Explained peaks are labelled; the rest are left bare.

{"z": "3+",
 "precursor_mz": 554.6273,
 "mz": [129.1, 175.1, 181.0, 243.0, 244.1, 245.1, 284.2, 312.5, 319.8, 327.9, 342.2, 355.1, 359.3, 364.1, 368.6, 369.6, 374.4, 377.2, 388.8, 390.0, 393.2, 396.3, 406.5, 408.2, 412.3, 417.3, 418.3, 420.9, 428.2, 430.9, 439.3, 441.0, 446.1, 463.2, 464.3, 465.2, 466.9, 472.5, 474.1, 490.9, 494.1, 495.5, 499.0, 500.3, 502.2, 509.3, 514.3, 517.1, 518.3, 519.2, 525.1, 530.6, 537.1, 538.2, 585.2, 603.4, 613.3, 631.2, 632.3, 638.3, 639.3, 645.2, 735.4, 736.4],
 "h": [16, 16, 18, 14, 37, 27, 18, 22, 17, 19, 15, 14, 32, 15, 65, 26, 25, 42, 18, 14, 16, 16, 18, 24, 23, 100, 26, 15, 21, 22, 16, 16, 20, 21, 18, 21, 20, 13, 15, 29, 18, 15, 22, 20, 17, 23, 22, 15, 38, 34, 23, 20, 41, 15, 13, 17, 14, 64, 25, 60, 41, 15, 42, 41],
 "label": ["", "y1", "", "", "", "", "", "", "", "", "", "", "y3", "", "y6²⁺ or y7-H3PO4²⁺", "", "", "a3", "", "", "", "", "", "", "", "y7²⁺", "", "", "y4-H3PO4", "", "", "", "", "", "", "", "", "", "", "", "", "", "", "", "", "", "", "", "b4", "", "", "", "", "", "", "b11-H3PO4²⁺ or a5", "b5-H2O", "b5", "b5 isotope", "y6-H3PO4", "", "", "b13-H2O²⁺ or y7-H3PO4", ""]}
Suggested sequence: KFELLPTPPLS[+79.9663]PSR, probability 0.95; or KFELLPTPPLSPS[+79.9663]R, probability 0.05
Localization is not certain.
Modified residues: phosphorylation on S11; Error: +0.7 ppm; Share of listed intensity explained: 34%; Cleavages seen: 5 of 13

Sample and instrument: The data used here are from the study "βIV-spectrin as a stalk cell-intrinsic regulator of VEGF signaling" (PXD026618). This one is from Mus musculus. Cell lysates in-gel digested with trypsin or in-solution digested with sequential TiO2/Fe-NTA phosphopeptide enrichment (n=3 per group); nanoLC-ESI-MS/MS positive mode on Orbitrap Fusion Lumos; Mascot/Scaffold search, Progenesis label-free quantification. The sample: material: endothelial cells; extract: phosphopeptide enrichment, Fe-NTA. Note that the instrument was Orbitrap Fusion Lumos. Fragments were measured at unit resolution, so match them within 0.5 m/z.